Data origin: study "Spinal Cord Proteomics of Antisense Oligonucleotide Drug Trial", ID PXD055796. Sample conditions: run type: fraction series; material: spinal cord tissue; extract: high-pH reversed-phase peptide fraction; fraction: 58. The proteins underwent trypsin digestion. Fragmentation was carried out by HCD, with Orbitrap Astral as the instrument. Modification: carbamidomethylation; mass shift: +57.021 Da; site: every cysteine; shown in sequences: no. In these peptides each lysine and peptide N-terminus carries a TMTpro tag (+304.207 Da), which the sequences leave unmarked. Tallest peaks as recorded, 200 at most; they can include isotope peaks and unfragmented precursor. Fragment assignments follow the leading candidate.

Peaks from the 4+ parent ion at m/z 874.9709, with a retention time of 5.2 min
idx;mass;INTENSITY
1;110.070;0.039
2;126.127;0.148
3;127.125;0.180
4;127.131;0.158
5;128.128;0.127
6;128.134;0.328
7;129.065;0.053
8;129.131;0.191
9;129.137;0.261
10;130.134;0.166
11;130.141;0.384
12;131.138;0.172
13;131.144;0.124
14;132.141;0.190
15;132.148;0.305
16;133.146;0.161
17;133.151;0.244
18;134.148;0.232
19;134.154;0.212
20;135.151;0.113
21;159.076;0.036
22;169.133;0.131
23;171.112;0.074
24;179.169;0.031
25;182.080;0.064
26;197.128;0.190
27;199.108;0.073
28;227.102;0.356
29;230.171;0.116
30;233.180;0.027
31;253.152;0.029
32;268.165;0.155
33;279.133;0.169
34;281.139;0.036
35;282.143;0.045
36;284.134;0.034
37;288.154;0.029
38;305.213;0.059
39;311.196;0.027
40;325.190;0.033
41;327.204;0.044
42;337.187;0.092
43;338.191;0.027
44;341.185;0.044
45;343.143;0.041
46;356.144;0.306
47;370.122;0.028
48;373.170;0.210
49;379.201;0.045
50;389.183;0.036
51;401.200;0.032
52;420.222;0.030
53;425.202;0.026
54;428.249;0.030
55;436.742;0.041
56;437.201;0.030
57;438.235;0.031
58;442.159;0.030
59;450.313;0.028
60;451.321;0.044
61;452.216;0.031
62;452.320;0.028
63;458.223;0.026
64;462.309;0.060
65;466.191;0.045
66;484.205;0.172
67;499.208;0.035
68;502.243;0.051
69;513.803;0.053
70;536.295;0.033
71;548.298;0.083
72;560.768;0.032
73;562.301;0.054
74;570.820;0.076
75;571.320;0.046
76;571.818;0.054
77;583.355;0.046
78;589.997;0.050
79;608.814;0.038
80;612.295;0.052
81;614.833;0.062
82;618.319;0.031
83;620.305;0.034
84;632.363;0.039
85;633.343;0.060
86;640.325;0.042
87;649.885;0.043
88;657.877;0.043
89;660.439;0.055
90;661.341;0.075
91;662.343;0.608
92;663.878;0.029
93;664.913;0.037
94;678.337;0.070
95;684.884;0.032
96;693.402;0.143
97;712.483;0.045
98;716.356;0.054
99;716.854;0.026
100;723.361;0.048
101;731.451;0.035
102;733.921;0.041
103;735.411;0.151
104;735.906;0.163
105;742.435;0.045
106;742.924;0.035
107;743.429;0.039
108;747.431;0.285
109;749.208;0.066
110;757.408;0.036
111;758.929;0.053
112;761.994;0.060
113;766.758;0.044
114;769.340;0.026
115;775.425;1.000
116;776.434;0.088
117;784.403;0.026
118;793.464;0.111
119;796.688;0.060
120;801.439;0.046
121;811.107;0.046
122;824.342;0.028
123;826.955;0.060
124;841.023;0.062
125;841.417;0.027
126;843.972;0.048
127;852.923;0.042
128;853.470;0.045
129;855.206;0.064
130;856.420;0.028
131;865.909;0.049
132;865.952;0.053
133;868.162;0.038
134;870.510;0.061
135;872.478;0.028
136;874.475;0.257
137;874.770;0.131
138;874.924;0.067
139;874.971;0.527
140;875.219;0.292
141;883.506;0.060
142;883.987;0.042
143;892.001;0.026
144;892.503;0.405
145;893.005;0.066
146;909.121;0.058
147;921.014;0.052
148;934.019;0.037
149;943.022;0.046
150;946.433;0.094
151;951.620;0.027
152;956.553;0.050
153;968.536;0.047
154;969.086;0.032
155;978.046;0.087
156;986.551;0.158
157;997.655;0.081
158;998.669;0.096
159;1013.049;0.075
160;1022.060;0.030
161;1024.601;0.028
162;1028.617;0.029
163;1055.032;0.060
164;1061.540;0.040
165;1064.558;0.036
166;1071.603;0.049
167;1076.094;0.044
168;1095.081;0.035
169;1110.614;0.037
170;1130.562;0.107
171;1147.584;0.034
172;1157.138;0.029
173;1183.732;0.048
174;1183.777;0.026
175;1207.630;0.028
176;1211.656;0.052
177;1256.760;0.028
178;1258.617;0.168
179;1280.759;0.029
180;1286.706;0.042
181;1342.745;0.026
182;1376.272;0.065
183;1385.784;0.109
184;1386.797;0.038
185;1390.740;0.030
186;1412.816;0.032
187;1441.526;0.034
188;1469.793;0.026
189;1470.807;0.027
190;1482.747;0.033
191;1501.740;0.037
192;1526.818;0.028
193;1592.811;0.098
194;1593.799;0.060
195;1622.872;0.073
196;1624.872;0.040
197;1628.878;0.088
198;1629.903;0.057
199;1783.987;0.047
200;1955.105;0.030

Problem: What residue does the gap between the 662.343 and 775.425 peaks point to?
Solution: The spacing of 113.082 matches leucine or isoleucine (L/I), whose residue mass is 113.084.

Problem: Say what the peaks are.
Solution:
y1	451.32
y3	997.66
y5	1183.73
y6 2+	649.89
y7	1385.78
y7 2+	693.40
y8 2+	742.92
y9 2+	793.46
y10 2+	843.97
y11	1783.99
y11 2+	892.50
y12 2+	943.02
y13 2+	986.55
y14 2+	1022.06
y15 2+	1071.60
b3	548.30
b4	662.34
b5	775.43
b6	872.48
b8	1130.56
b9	1258.62
y5-H2O 2+	583.36
y6-H2O	1280.76
y7-NH3 2+	684.88
y8-H2O 2+	733.92
y11-H2O 2+	883.51
y11-NH3 2+	883.99
y12-H2O 2+	934.02
y13-NH3 2+	978.05
y14-H2O 2+	1013.05
b5-H2O	757.41
a5	747.43
p 4+	874.97
PVA internal	268.17
TVS internal	288.15
PEE internal	356.14
TPTT internal	401.20
PEEQ internal	484.21
cleaved tag	305.21
reporter ion	126.13
reporter ion	127.13
reporter ion	127.13
reporter ion	128.13
reporter ion	128.13
reporter ion	129.13
reporter ion	129.14
reporter ion	130.13
reporter ion	130.14
reporter ion	131.14
reporter ion	131.14
reporter ion	132.14
reporter ion	132.15
reporter ion	133.15
reporter ion	133.15
reporter ion	134.15
reporter ion	134.15
reporter ion	135.15
y1 isotope	452.32
y8 2+ isotope	743.43
b5 isotope	776.43
p 4+ isotope	875.22
y11 2+ isotope	893.01
y7 isotope	1386.80

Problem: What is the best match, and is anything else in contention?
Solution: AGDNIPEEQPVASTPTTVSDGENKK, 99%

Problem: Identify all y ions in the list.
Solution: y1, y3, y5, y6, y7, y8, y9, y10, y11, y12, y13, y14 and y15.

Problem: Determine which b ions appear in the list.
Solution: b3, b4, b5, b6, b8 and b9.

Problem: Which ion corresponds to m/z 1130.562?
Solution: The peak at m/z 1130.562 belongs to b8, i.e. the first 8 residues (AGDNIPEE), charge 1+.